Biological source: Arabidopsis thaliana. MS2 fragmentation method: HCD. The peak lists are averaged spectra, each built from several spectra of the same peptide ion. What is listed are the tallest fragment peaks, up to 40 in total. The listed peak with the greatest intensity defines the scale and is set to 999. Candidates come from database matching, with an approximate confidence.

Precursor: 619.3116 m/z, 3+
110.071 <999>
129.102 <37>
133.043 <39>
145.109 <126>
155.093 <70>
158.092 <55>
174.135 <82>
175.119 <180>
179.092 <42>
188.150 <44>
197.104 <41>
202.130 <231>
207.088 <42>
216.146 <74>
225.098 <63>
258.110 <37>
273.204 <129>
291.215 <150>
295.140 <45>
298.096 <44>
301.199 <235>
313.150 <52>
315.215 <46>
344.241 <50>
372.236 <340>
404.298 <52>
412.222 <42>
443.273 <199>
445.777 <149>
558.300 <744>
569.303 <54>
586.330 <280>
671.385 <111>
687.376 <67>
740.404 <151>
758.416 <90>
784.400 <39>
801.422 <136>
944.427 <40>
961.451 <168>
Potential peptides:
  [+144.1021]-GVAADLSHC[+57.0215]NTPSQVR | 99%
Mods: an iTRAQ 4-plex tag on the N-terminus and carbamidomethylation on C9 | Monoisotopic mass: 1854.9128 Da | Cleavages seen: 12 of 15 | Source protein: Malate dehydrogenase, chloroplastic (At3g47520, Q9SN86) | Protein's organism: Arabidopsis thaliana
Interpreted peaks: 110.071 [imm. H], 133.043 [imm. C(cam)], 145.109 [cleaved tag], 158.092 [y1-NH3], 174.135 [a1], 175.119 [y1], 197.104 [int(SH-CO)], 202.130 [b1], 207.088 [int(SH-H2O)], 225.098 [int(SH)], 258.110 [int(AAD)], 273.204 [a2], 295.140 [int(NTP-H2O)], 298.096 [int(HC[+57.0215])], 301.199 [b2], 313.150 [int(NTP)], 344.241 [a3], 372.236 [b3], 412.222 [int(PSQV)], 443.273 [b4], 558.300 [b5], 569.303 [y5-NH3], 586.330 [y5], 671.385 [b6], 687.376 [y6], 740.404 [b7-H2O], 758.416 [b7], 784.400 [y7-NH3], 801.422 [y7], 944.427 [y8-NH3], 961.451 [y8]